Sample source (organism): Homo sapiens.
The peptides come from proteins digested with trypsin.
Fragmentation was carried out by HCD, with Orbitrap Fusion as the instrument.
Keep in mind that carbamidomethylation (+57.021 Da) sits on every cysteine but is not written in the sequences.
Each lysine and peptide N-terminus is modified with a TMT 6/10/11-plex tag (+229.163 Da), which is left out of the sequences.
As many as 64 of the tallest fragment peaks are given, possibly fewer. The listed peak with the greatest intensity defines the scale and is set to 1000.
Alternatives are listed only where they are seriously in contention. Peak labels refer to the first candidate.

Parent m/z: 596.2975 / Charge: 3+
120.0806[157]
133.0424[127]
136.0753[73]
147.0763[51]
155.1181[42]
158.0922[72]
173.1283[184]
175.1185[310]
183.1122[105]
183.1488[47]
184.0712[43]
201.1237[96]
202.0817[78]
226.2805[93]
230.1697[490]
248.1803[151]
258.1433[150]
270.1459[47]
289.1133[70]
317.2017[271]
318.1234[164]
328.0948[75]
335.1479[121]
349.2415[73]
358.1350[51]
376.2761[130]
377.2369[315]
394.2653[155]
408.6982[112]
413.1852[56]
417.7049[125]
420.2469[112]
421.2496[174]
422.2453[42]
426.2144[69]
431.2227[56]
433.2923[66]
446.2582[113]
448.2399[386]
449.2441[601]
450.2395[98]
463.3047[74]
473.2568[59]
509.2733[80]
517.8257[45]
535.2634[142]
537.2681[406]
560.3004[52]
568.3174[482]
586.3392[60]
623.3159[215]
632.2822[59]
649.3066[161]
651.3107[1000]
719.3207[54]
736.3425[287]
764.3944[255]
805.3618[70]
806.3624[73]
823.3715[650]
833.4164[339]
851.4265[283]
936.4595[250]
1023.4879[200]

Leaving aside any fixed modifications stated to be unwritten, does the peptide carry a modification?
No, there is none to report.

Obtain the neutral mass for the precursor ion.
The calculation (m/z − 1.00728) × 3 returns 1785.871 Da.

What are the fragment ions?
175.1185 y1 | 335.1479 y2 | 535.2634 y4 | 649.3066 y5 | 736.3425 y6 | 823.3715 y7 | 936.4595 y8 | 1023.4879 y9 | 377.2369 b1 | 537.2681 b2 | 651.3107 b3 | 764.3944 b4 | 851.4265 b5 | 158.0922 y1-NH3 | 318.1234 y2-NH3 | 632.2822 y5-NH3 | 805.3618 y7-H2O | 833.4164 b5-H2O | 349.2415 a1 | 509.2733 a2 | 623.3159 a3 | 173.1283 int LS-CO | 183.1122 int LS-H2O | 184.0712 int SN-H2O | 201.1237 int LS | 202.0817 int SN | 289.1133 int SSN | 120.0806 Imm-F | 133.0424 Imm-C(cam) | 230.1697 intact tag

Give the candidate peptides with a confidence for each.
FCNLSLSSNSLCR [firm]

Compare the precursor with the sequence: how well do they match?
Error +0.1 ppm vs. calculated m/z 596.2974.